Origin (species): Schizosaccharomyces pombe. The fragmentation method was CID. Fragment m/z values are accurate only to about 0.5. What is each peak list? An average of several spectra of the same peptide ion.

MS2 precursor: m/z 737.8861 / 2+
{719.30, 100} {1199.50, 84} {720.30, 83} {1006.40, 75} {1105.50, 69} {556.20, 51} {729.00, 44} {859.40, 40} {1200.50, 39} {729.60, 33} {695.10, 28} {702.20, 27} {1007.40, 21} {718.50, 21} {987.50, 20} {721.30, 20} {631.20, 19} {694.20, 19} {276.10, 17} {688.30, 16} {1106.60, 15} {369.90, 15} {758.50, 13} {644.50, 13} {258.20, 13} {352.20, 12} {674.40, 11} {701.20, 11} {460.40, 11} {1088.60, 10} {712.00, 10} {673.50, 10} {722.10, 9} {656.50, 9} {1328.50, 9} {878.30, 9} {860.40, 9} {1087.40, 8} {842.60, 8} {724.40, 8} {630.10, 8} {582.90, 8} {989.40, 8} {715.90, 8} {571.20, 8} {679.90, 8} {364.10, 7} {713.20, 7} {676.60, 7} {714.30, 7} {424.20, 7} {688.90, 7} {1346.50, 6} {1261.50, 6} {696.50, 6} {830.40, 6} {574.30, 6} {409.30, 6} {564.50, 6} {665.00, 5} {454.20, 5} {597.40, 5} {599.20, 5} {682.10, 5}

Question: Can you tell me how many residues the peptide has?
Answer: Number of residues: 13.

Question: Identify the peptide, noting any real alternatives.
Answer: {"VNGVVFTNRPDEK": "99%"}

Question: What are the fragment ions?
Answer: 276.10 y2; 352.20 b4-H2O; 599.20 b6-NH3; 631.20 y11^2; 688.30 y12^2; 729.00 parent-H2O^2; 758.50 y6; 859.40 y7; 860.40 y7 M+1; 987.50 b9; 989.40 y8-NH3; 1006.40 y8; 1007.40 y8 M+1; 1105.50 y9; 1106.60 y9 M+1; 1199.50 b11; 1200.50 b11 M+1; 1261.50 y11; 1328.50 b12

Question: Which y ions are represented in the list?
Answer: y2, y6, y7, y8, y9, y11 and y12.

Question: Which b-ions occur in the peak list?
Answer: b9, b11 and b12.

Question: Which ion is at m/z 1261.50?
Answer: That peak, m/z 1261.50, is y11: the last 11 residues (GVVFTNRPDEK), charge 1+.